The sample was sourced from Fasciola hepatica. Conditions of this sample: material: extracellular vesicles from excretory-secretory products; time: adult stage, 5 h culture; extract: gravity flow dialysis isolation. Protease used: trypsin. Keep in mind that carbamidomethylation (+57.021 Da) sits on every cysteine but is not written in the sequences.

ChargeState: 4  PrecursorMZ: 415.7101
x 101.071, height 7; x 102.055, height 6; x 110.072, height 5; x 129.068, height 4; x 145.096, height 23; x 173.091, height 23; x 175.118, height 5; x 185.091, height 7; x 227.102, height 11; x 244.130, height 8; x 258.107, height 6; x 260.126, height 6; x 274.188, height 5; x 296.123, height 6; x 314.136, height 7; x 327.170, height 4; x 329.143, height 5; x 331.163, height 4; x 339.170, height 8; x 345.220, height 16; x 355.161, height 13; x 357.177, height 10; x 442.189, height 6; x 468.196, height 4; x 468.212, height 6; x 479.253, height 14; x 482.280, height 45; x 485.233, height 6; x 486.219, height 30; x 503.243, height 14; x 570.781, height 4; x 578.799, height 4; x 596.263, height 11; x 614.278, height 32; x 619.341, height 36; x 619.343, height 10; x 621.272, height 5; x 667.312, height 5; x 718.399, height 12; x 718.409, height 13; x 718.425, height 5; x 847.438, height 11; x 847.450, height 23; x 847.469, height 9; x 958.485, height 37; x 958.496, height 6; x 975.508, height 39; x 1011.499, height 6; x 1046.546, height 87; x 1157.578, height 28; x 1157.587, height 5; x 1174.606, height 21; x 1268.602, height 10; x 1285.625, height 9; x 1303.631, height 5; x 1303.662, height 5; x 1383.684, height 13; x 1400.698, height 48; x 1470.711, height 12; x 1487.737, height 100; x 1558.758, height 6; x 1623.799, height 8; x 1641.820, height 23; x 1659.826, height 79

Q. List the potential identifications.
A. TASPEQAQEVHHAVR
Posterior probability: 99%

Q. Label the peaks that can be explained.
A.
mz,ion
175.118,y(1)
274.188,y(2)
345.220,y(3)
482.280,y(4)
619.343,y(5)
718.409,y(6)
847.450,y(7)
975.508,y(8)
1046.546,y(9)
1174.606,y(10)
1303.662,y(11)
1400.698,y(12)
1487.737,y(13)
1558.758,y(14)
173.091,b(2)
260.126,b(3)
357.177,b(4)
486.219,b(5)
614.278,b(6)
958.485,y(8)-NH3
479.253,y(8)-H2O^2+
1157.578,y(10)-NH3
578.799,y(10)-H2O^2+
1285.625,y(11)-H2O
1383.684,y(12)-NH3
1470.711,y(13)-NH3
339.170,b(4)-H2O
468.212,b(5)-H2O
596.263,b(6)-H2O
667.312,b(7)-H2O
145.096,a(2)
1659.826,p
185.091,int SP
227.102,int PE
258.107,int EQ
296.123,int SPE-H2O
314.136,int SPE
329.143,int EQA
355.161,int PEQ
442.189,int SPEQ
101.071,Imm-Q
102.055,Imm-E
110.072,Imm-H

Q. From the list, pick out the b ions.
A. b2, b3, b4, b5 and b6.